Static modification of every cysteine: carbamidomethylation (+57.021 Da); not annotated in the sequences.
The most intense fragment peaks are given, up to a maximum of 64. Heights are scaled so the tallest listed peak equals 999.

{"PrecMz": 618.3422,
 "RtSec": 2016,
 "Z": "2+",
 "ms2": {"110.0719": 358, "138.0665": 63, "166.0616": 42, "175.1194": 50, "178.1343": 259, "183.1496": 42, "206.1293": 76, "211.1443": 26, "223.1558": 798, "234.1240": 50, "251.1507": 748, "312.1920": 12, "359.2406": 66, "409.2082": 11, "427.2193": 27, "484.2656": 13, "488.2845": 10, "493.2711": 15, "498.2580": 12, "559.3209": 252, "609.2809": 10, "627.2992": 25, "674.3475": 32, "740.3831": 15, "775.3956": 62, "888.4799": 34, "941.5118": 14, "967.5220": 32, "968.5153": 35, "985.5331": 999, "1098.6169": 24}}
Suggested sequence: HLPLTDAELAR
Chance of being right: 99%
Other possibilities: none
Modified residues: none; Chemical formula: C54H90N16O17; Explained intensity: 87%; Source protein: Perilipin-3 (PLIN3, O60664); Protein's organism: Homo sapiens
Interpreted peaks:
110.07  H immonium
175.12  y1
183.15  int. LP-CO
211.14  int. LP
223.16  a2
251.15  b2
312.19  int. PLT
359.24  y3
427.22  int. PLTD
484.27  y9-H2O(2+)
488.28  y4
493.27  y9(2+)
498.26  int. PLTDA
559.32  y5
627.30  int. PLTDAE
674.35  y6
775.40  y7
888.48  y8
967.52  y9-H2O
968.52  y9-NH3
985.53  y9
1098.62  y10

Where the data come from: The sample originates from Homo sapiens. Fragmented using HCD.